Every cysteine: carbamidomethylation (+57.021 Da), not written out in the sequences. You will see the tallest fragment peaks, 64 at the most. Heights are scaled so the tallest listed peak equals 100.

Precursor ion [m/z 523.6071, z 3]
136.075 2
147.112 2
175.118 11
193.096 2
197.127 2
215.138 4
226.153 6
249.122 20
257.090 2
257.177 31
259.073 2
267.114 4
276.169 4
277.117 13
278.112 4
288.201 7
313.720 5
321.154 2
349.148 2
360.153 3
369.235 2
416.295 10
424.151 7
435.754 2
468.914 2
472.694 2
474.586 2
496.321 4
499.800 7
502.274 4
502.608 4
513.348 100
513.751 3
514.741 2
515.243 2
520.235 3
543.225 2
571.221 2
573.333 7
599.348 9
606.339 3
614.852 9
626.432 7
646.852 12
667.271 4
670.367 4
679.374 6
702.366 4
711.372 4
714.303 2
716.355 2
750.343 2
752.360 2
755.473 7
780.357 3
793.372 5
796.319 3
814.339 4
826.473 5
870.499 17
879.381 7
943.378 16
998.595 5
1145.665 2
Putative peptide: FEM(ox)FKDEIPKLR
Estimated probability: 0.99
Modified residues: oxidation on M3; Molecular formula: C72H113N17O20S; Mass error: -4.7 ppm; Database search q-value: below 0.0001; Observed mass: 1567.799 Da
Interpreted peaks: y_1 175.12; y_2 288.20; y_3 416.30; y_4 513.35; y_4++ 257.18; y_5 626.43; y_5++ 313.72; y_6 755.47; y_7 870.50; y_7++ 435.75; y_8 998.60; y_8++ 499.80; y_9 1145.67; y_9++ 573.33; y_10++ 646.85; y_11++ 711.37; y_11+++ 474.59; b_2 277.12; b_3 424.15; b_4 571.22; b_6 814.34; b_7 943.38; y_4-NH3 496.32; y_6-H2O++ 369.24; y_10-CH4SO++ 614.85; y_11-CH4SO++ 679.37; y_11-H2O++ 702.37; b_3-CH4SO 360.15; b_6-CH4SO 750.34; b_7-CH4SO 879.38; a_2 249.12; a_4 543.23; parent-CH4SO+++ 502.27; internal-PK 226.15; internal-FK 276.17; internal-FKDE 520.24; parent-CH4SO+++ M+1 502.61
Likely also present: GYGAVPIVDR/2 at m/z 523.78, with b_3 278.11; b_4 349.15; y_5 599.35; y_8 826.47

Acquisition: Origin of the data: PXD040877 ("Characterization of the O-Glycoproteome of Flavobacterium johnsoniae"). The sample material stems from Flavobacterium johnsoniae UW101. Sample details: strain: UW101; material: soluble fraction; extract: SDS-PAGE gel bands, trypsin digest. Digestion of the proteins employed trypsin. Instrument used: Orbitrap Fusion Lumos.